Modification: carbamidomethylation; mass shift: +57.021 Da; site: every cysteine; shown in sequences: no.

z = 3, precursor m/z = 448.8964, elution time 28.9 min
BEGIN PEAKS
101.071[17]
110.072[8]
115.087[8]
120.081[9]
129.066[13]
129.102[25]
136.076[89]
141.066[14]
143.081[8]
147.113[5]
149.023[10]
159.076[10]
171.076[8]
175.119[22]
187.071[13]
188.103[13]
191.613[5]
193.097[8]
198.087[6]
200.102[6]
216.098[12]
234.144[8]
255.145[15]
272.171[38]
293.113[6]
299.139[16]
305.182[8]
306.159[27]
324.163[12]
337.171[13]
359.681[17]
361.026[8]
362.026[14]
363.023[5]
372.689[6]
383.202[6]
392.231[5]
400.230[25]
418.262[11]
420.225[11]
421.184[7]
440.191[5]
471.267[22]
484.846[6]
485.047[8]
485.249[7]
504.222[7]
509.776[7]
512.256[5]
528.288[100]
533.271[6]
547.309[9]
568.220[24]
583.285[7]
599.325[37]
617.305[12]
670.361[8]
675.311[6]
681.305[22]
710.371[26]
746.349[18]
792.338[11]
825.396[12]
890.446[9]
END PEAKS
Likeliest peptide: YYKGYAAGAQPR (99%)
Modified residues: none
Elemental formula: C62H89N17O17
Error: +3.8 ppm
Species: Homo sapiens
Precursor neutral mass: 1343.667 Da
Marked peaks: 175.12 -> y1, 272.17 -> y2, 400.23 -> y3, 471.27 -> y4, 528.29 -> y5, 599.33 -> y6, 670.36 -> y7, 890.45 -> y9, 509.78 -> y10^2, 675.31 -> b5, 746.35 -> b6, 255.15 -> y2-NH3, 383.20 -> y3-NH3, 299.14 -> a2, 115.09 -> int. AA-CO, 129.07 -> int. AG, 143.08 -> int. AA, 200.10 -> int. AQ, 420.23 -> int. KGYA, 101.07 -> imm. Q, 136.08 -> imm. Y

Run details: Sample from Homo sapiens. Recorded for this sample: strain: HEK293T; material: cells. The proteins had been digested by trypsin. Fragmentation method: HCD.